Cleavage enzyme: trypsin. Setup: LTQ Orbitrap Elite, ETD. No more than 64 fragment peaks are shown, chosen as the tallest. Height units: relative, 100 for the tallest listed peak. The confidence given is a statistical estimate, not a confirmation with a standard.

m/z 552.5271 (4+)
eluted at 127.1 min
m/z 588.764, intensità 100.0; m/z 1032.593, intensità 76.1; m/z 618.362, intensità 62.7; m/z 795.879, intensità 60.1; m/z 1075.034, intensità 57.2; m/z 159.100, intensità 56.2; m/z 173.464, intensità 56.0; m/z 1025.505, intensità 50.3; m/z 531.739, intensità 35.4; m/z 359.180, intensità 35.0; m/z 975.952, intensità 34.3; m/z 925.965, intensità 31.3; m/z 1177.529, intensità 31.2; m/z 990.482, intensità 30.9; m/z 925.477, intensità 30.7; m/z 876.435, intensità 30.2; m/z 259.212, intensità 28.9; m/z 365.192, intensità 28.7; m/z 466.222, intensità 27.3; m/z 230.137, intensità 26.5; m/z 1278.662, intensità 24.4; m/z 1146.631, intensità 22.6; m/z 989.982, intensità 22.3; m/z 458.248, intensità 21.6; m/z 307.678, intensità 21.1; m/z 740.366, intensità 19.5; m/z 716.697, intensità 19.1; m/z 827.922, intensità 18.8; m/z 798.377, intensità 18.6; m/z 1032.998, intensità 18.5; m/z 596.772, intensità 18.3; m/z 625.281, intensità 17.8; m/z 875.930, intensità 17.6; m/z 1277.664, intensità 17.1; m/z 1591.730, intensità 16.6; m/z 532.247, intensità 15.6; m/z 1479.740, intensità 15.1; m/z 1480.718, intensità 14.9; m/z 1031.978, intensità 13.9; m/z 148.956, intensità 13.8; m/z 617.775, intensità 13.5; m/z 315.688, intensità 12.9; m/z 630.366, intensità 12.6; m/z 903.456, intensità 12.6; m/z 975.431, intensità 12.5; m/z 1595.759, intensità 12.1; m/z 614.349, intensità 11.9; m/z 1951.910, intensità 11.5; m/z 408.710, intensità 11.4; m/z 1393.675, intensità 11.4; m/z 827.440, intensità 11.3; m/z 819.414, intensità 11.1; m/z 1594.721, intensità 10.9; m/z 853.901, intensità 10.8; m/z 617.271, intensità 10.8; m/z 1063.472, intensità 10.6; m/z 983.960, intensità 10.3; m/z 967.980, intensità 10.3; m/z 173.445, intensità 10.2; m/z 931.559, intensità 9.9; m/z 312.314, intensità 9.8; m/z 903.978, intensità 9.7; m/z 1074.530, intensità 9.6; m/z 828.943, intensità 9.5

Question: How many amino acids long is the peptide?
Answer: Residues: 19.

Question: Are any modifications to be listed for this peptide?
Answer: Modifications to report: none.

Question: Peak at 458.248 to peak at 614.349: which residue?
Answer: Gap of 156.101 observed, consistent with residue mass 156.101 for arginine (R).

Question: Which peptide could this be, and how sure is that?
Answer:
1. KLFPDLPFGNMDSDRVEAR, probability 0.99

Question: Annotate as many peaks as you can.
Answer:
mz,ion
588.76,z10(2+)
1032.59,c9
618.36,c5
795.88,z14(2+)
159.10,z1
1025.51,c18(2+)
531.74,z9(2+)
359.18,z3
1177.53,z10+H
990.48,c17(2+) M+1
925.48,c16(2+)
876.44,c15(2+) M+1
259.21,c2
365.19,z6(2+)
466.22,z8(2+)
230.14,z2
1278.66,c11 M+1
1146.63,c10
989.98,c17(2+)
458.25,z4
307.68,z5(2+)
740.37,c13(2+)
875.93,c15(2+)
1277.66,c11
1479.74,c13
1031.98,z18(2+)
617.78,z11(2+) M+1
630.37,y5
614.35,z5
408.71,z7(2+)
617.27,z11(2+)

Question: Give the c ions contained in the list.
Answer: c2, c5, c9, c10, c11, c13, c15, c16, c17 and c18.